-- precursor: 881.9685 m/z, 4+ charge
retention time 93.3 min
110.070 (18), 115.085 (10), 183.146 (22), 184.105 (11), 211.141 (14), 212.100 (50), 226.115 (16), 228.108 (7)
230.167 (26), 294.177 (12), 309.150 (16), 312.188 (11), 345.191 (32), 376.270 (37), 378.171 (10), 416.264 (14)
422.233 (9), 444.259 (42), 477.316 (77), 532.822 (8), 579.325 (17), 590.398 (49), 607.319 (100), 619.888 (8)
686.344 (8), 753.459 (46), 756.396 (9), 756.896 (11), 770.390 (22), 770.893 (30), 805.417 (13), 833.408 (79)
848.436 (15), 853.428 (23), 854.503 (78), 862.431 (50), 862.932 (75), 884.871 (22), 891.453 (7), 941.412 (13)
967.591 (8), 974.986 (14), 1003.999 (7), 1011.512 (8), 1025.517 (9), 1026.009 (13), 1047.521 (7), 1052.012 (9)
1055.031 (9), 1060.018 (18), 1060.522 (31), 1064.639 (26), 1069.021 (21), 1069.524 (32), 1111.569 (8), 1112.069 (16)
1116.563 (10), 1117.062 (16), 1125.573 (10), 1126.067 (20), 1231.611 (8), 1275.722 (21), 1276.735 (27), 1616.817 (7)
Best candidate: [+229.1629]-DVYPEPPSRTPAPSPQTSLPNPITYLTK[+229.1629], 0.99
Error: -14.7 ppm | Protein: NADH dehydrogenase [ubiquinone] 1 beta subcomplex subunit 10 (Ndufb10, Q9DCS9) | Location: 8-35 | Precursor neutral mass: 3523.845 Da
Peak assignments: 607.319 (b3), 833.408 (b5), 854.503 (y5), 477.316 (y2), 862.932 (b14 2+ 13C), 212.100 (int. PN), 862.431 (b14 2+), 590.398 (y3), 753.459 (y4), 444.259 (b2), 376.270 (y1), 1069.524 (b18 2+ 13C), 345.191 (b1), 1060.522 (b18-H2O 2+ 13C), 770.893 (b12 2+ 13C), 1276.735 (y9 13C), 230.167 (tag ion), 1064.639 (y7), 853.428 (b14-H2O 2+), 183.146 (int. LP-CO), 770.390 (b12 2+), 1069.021 (b18 2+), 1275.722 (y9), 1126.067 (b19 2+ 13C), 1060.018 (b18-H2O 2+), 579.325 (a3), 1117.062 (b19-NH3 2+), 309.150 (int. PNP), 226.115 (int. PQ), 416.264 (a2), 211.141 (int. LP), 974.986 (b16 2+), 1026.009 (b17 2+ 13C), 805.417 (a5), 294.177 (int. PIT-H2O), 312.188 (int. PIT), 184.105 (int. PN-CO), 1125.573 (b19 2+), 1116.563 (b19-H2O 2+), 422.233 (int. LPNP), 1025.517 (b17 2+), 967.591 (y6), 532.822 (y7 2+), 686.344 (b10 2+)

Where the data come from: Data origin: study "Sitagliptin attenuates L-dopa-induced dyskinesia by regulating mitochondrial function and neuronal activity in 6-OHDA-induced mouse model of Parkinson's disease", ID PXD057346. Organism: Mus musculus. Conditions of this sample: run type: fraction series; material: striatum; mixed conditions: vehicle + L-dopa and sitagliptin + L-dopa; fraction: fraction 01. Digestion of the proteins employed trypsin. Mass spectrometer Orbitrap Exploris 240, fragmentation HCD.